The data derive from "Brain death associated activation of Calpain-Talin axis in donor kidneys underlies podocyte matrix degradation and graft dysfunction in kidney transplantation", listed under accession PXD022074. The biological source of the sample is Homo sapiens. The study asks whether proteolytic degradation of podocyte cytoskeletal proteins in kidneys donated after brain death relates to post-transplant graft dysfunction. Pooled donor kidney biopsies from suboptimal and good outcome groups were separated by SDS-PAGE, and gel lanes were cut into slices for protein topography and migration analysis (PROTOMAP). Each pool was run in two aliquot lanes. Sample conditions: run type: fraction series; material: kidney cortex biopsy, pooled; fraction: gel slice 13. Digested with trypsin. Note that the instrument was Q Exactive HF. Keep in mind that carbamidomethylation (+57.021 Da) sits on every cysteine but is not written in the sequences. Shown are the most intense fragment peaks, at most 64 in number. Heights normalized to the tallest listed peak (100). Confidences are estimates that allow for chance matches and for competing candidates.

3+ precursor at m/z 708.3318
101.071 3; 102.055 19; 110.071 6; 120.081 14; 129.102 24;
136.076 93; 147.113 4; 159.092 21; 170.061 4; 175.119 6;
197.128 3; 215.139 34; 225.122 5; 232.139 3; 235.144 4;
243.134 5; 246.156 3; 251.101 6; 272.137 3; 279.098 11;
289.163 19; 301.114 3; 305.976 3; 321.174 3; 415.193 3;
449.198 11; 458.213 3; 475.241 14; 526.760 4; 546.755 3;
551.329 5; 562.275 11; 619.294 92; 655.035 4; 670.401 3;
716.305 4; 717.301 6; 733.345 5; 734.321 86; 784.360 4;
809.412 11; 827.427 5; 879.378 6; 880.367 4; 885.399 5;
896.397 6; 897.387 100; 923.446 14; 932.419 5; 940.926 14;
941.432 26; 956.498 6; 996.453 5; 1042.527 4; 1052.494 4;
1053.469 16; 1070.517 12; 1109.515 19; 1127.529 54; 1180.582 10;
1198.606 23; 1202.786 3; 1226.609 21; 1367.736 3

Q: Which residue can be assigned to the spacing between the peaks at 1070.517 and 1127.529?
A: Gap of 57.012 observed, consistent with residue mass 57.021 for glycine (G).

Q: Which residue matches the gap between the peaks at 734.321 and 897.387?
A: For a gap of 163.066, the match is tyrosine (Y), with residue mass 163.063.

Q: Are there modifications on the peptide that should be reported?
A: Yes, it has deamidation on N13.

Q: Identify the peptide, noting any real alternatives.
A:
1) ELGLREENEGVYN(+0.98)GSWGGR | secure, 99%

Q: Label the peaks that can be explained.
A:
- y8, 897.387
- imm. Y, 136.076
- y6, 619.294
- y7, 734.321
- b10, 1127.529
- a2, 215.139
- y17²⁺ 13C, 941.432
- a11, 1198.606
- imm. W, 159.092
- b11, 1226.609
- b10-H2O, 1109.515
- a1, 102.055
- y3, 289.163
- y10, 1053.469
- y4, 475.241
- b8-H2O, 923.446
- y17²⁺, 940.926
- b9, 1070.517
- y5, 562.275
- b7-H2O, 809.412
- y8²⁺, 449.198
- YN(+0.98) internal, 279.098
- YN(+0.98)-CO internal, 251.101
- y8-H2O, 879.378
- y7-NH3, 717.301
- y1, 175.119
- b2, 243.134
- y17-NH3²⁺, 932.419
- y9, 996.453
- b7, 827.427
- b5-H2O, 551.329
- b2-H2O, 225.122
- b9-H2O, 1052.494
- b9-H2O²⁺, 526.760
- y7-H2O, 716.305
- y8-NH3, 880.367
- y4-NH3, 458.213
- REE internal, 415.193
- y2, 232.139
- NEG internal, 301.114
- y3-NH3, 272.137